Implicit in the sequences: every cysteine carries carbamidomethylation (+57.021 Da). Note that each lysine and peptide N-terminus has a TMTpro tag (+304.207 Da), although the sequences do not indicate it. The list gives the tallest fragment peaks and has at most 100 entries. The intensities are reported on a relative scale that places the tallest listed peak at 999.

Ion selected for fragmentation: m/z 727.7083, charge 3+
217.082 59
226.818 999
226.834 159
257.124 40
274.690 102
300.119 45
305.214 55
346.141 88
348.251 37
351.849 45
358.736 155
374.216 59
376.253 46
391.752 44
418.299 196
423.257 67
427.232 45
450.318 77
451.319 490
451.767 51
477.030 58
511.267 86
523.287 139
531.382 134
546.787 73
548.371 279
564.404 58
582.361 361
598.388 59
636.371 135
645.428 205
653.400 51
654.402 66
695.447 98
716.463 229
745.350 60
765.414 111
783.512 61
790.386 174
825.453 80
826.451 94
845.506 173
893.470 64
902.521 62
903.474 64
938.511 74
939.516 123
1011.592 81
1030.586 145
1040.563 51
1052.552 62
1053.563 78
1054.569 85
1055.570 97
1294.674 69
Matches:
  AM(+15.99)LEQQAWIGLMDQAR (0.90)
Matched intensity: 13%
Backbone bonds with an ion: 8 of 15
Precursor neutral mass: 2180.103 Da
Assignments: whole tag 305.214, a_1+ 348.251, y_3+ 374.216, b_1+ 376.253, b_2+ 523.287, b_3+ 636.371, b_4+ 765.414, y_7+ 790.386, b_5+ 893.470, y_8+ 903.474
Further peaks fit a co-eluting peptide: IINAEGQLTDELMK/3 at m/z 728.41, with y_1+ 451.319, b_2+ 531.382, y_2+ 582.361, b_3+ 645.428, y_3+ 695.447, b_4+ 716.463, b_5+ 845.506, b_6+ 902.521, y_5+ 939.516, b_7+ 1030.586, y_6+ 1040.563

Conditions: Proteins were cut into peptides with trypsin. Instrument of acquisition: Orbitrap Fusion Lumos.